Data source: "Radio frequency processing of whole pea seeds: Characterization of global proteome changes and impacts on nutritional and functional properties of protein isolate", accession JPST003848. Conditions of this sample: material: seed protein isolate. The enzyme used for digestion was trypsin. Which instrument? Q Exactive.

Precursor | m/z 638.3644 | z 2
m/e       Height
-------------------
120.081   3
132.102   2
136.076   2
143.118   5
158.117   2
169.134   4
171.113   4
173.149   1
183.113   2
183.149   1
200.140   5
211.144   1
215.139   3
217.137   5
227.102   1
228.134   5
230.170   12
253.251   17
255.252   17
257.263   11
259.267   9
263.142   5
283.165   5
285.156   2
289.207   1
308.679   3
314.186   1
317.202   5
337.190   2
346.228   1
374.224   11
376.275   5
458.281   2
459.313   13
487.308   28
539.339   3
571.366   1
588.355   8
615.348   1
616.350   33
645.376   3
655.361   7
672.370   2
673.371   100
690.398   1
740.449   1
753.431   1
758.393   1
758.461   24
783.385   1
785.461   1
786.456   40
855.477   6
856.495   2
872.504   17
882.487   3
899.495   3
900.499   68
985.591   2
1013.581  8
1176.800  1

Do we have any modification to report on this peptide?
Yes, the peptide is modified: a TMT 6/10/11-plex tag on the N-terminus.

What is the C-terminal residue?
Leucine or isoleucine (L/I).

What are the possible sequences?
[TMT6plex]-SGLEGLNLML
Estimated probability: 99%

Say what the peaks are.
132.102: y1
263.142: y2
317.202: b1
374.224: b2
487.308: b3
616.350: b4
673.371: b5
786.456: b6
900.499: b7
1013.581: b8
655.361: b5-H2O
882.487: b7-H2O
289.207: a1
346.228: a2
459.313: a3
588.355: a4
645.376: a5
758.461: a6
872.504: a7
985.591: a8
143.118: GL-CO internal
171.113: GL internal
200.140: LN-CO internal
228.134: LN internal
285.156: GLN internal
230.170: cleaved tag